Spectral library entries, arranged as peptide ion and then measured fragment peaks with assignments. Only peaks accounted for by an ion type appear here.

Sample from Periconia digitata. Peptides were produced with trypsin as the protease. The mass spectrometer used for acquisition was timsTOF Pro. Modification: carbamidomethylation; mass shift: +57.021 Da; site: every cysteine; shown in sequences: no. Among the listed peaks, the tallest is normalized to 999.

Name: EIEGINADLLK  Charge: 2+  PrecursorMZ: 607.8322
215.137 38 a2
354.161 20 b3-H2O
373.273 28 y3
411.185 65 b4-H2O
414.192 47 internal EGIN
429.195 37 b4
478.261 37 y9-NH3²⁺
488.306 70 y4
559.337 178 y5
673.383 764 y6
727.350 29 b7
786.466 167 y7
825.473 30 y8-H2O
843.489 845 y8
954.523 126 y9-H2O
972.531 999 y9
1085.606 17 y10
Certainty: 99%

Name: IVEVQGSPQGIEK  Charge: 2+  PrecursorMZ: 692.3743
342.198 238 b3
413.269 57 a4
441.271 202 b4
446.256 93 y4
456.241 29 internal VEVQ
463.233 98 y9-H2O²⁺
551.319 29 b5-H2O
569.318 119 b5
574.314 54 y5
626.339 51 b6
671.365 428 y6
713.374 78 b7
758.396 214 y7
815.418 968 y8
926.451 197 y9-NH3
943.479 999 y9
1042.551 533 y10
1108.588 44 b11
1154.567 107 y11-NH3
1171.589 671 y11
1270.643 214 y12
1383.734 397 p
Certainty: 99%

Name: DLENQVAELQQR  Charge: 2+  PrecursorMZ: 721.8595
358.163 69 b3
372.150 34 internal ENQ
431.229 48 y3
527.282 44 y4-NH3
544.308 162 y4
583.228 144 b5-NH3
600.251 203 b5
671.327 56 a6
673.353 370 y5
682.298 181 b6-NH3
699.320 214 b6
744.391 999 y6
753.340 117 b7-NH3
770.364 70 b7
843.461 623 y7
882.366 34 b8-NH3
899.409 87 b8
971.521 161 y8
995.457 33 b9-NH3
1085.568 151 y9
1196.590 39 y10-H2O
1214.619 83 y10
Certainty: 99%

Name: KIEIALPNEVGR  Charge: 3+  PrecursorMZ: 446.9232
212.101 46 internal PN
232.139 58 y2
327.657 26 y6-NH3²⁺
331.202 75 y3
336.174 127 y6²⁺
371.223 31 b3
392.717 39 y7²⁺
427.252 30 internal IEIA
460.246 138 y4
484.306 34 b4
555.346 748 b5
557.262 127 y5-NH3
574.291 684 y5
653.325 36 y6-H2O
654.314 292 y6-NH3
668.428 736 b6
671.341 999 y6
879.521 60 b8
Certainty: 99%

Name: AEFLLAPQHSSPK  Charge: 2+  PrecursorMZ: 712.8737
348.149 60 b3
353.154 27 internal QHS
374.240 23 internal FLL
426.220 20 y8²⁺
555.283 33 y5
556.310 16 b5-H2O
574.315 35 b5
645.355 63 b6
780.397 464 y7
851.434 250 y8
964.522 132 y9
1077.599 13 y10
1224.654 75 y11
1424.740 999 p
Certainty: 99%